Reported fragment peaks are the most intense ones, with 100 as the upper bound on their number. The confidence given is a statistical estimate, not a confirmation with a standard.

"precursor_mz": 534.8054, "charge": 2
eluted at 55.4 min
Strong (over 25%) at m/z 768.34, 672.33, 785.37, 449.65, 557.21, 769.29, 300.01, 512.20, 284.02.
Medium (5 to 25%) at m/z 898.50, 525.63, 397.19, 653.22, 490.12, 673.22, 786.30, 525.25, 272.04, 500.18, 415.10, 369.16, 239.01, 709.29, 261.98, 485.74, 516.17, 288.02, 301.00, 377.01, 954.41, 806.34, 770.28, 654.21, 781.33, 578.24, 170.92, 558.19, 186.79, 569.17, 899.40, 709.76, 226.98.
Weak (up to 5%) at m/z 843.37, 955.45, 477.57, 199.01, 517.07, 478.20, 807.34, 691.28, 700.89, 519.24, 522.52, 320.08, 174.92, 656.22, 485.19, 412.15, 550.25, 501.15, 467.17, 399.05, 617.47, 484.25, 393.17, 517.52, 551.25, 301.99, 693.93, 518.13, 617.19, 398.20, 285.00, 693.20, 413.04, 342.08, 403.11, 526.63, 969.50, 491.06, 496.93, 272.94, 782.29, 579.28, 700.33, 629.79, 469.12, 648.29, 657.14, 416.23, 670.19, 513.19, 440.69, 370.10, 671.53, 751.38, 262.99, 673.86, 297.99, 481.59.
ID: VAIIDGPDLR
Certainty: 0.99
Mods: none
Theoretical neutral mass: 1067.5975 Da
Share of listed intensity explained: 60%
Backbone bonds with an ion: 8 of 9
Residues whose order the peaks leave open: L9-R10
Interpreted peaks: b3 = 284.02 | y2 = 288.02 | a4 = 369.16 | b4 = 397.19 | b4+i = 398.20 | y3 = 403.11 | y8^2 = 449.65 | y4 = 500.18 | y4+i = 501.15 | b5 = 512.20 | b5+i = 513.19 | precursor-H2O^2 = 525.63 | y5 = 557.21 | y5+i = 558.19 | b6 = 569.17 | b7-H2O = 648.29 | y6 = 672.33 | y6+i = 673.22 | y7-NH3 = 768.34 | y7-NH3+i = 769.29 | b8 = 781.33 | b8+i = 782.29 | y7 = 785.37 | y7+i = 786.30 | y8 = 898.50 | y8+i = 899.40 | y9 = 969.50

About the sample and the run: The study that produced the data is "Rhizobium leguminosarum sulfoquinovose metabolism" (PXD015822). Sample from Rhizobium cf. leguminosarum. Experimental condition: material: whole cell lysate; treatment: sulfoquinovose. The peptides come from proteins digested with trypsin. Fragmentation by CID; spectra measured on LTQ Orbitrap Elite. Fragment tolerance: 0.5 m/z.